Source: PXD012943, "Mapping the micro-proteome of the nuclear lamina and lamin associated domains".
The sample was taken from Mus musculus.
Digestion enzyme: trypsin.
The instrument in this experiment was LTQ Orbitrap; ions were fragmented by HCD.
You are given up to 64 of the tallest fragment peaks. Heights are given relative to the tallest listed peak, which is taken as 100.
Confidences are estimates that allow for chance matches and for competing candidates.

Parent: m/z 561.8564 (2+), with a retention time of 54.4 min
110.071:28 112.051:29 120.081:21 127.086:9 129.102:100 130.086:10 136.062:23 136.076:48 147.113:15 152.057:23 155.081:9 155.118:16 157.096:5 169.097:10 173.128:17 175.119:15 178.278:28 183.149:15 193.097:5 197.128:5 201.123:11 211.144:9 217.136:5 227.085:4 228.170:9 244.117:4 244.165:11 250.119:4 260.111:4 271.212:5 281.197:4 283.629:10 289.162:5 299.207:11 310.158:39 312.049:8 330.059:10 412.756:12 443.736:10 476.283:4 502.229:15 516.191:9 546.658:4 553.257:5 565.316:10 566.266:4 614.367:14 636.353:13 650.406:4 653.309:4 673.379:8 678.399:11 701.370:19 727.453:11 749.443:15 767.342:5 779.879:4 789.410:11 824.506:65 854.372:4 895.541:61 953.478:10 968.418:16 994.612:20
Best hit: KVAPLK(+226.08)IK (0.90)
PTMs: biotinylation on K6
Intensity explained: 40%
Bond coverage: 6 of 7
Source protein: Chromodomain-helicase-DNA-binding protein 4 (Chd4, Q6PDQ2)
Peak assignments: 129.102 y1-18 | 130.086 y1-17 | 147.113 y1 | 211.144 b2-17 | 228.170 b2 | 271.212 a3 | 281.197 b3-18 | 299.207 b3 | 412.756 y5(2+) | 565.316 PLK(+226.08) internal | 614.367 y3 | 636.353 APLK(+226.08) internal | 678.399 PLK(+226.08)I internal | 727.453 y4 | 824.506 y5 | 895.541 y6 | 994.612 y7